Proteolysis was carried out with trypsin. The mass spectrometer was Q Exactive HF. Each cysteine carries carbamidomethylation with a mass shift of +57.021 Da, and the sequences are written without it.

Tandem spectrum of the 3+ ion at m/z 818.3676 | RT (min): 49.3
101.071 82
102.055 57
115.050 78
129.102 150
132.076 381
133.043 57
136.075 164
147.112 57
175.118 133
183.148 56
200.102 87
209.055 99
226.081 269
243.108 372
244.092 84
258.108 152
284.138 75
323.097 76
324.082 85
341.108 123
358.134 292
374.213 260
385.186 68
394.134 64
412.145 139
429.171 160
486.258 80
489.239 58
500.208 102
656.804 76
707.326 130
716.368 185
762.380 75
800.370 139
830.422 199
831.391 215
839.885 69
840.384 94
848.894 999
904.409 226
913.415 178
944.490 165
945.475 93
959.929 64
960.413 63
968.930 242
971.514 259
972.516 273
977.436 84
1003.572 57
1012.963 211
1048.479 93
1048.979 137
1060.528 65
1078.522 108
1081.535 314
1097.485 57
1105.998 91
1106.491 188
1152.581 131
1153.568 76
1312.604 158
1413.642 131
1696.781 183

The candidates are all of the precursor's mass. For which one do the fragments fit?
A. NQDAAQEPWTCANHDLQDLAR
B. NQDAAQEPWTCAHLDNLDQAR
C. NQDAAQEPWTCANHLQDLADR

Select B (NQDAAQEPWTCAHLDNLDQAR). Number of matched b and y ions: 20 for A, 23 for B and 20 for C.

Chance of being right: 99%
Labelled peaks: y1 at 175.12; y3 at 374.21; y4 at 489.24; y6 at 716.37; y7 at 831.39; y9 at 1081.54; y10 at 1152.58; y11 at 1312.60; y11^2 at 656.80; y12 at 1413.64; y12^2 at 707.33; y13^2 at 800.37; y14 at 1696.78; y14^2 at 848.89; y15^2 at 913.42; y16^2 at 977.44; y17^2 at 1012.96; y18^2 at 1048.48; y19^2 at 1106.00; b2 at 243.11; b3 at 358.13; b4 at 429.17; b5 at 500.21; y14-H2O^2 at 839.89; y14-NH3^2 at 840.38; y15-H2O^2 at 904.41; y16-NH3^2 at 968.93; y19-NH3^2 at 1097.49; b2-NH3 at 226.08; b3-NH3 at 341.11; b4-NH3 at 412.15; internal AQ at 200.10; internal QD at 244.09; internal QE at 258.11; internal PW at 284.14; internal PWT at 385.19; immonium Q at 101.07; immonium E at 102.06; immonium C(cam) at 133.04; y18^2 iso1 at 1048.98; y19^2 iso1 at 1106.49